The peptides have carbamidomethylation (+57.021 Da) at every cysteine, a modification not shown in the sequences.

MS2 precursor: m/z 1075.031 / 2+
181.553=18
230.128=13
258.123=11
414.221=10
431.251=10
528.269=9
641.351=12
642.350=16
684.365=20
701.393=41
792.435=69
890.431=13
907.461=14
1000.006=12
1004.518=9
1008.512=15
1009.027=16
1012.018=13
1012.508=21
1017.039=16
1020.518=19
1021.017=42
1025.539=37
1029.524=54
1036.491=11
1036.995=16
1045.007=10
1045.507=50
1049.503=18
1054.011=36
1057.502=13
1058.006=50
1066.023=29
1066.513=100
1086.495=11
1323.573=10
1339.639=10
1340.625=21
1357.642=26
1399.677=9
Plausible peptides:
* AWRNRCQNRDVRQYVQ (prob. 90%)
Calculated mass: 2148.0508 Da | Bonds covered: 7 of 15 | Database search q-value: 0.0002 | Protein match: Lysozyme C (LYZ, P61626) | Residues: 129-144 | Species: Homo sapiens | Neutral mass: 2148.047 Da | Residues whose order the peaks leave open: A1-W2, C6-N8, V11-Q16
Interpreted peaks: a2 (230.13); b2 (258.12); b3 (414.22); b4 (528.27); b5 (684.37); y6 (792.44); y7-NH3 (890.43); y7 (907.46); prec-H2O(2+) (1066.02); prec-NH3(2+) (1066.51); b8 (1086.50); b10-H2O (1339.64); b10 (1357.64)

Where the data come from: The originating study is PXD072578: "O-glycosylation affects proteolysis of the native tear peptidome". The sample originates from Homo sapiens. Endogenous (native) tear fluid peptides were profiled to characterise circulating O-glycopeptides and how O-glycan proximity affects proteolytic cleavage. Tear fluid from two individual donors and one pooled sample was analysed label-free without enzymatic digestion. The spectra come from peptides that were not subjected to protease digestion. Acquisition: HCD on Orbitrap Eclipse.